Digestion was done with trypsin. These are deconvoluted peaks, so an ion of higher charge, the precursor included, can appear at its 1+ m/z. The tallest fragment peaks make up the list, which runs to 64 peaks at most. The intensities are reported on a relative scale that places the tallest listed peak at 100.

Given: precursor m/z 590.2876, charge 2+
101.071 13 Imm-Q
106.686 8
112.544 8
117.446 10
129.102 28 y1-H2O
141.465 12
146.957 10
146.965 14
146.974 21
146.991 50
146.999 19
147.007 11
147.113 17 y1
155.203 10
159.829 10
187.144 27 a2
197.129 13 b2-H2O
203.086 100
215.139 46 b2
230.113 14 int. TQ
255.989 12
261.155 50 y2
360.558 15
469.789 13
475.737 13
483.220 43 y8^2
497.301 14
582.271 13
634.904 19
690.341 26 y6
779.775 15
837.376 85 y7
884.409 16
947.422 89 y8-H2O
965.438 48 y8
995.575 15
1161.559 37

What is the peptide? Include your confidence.
LTQM(ox)TDNVNK
Estimated confidence: 99%

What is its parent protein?
V-type proton ATPase subunit G (A0A913X567), residues 81 to 90.

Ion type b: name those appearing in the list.
b2.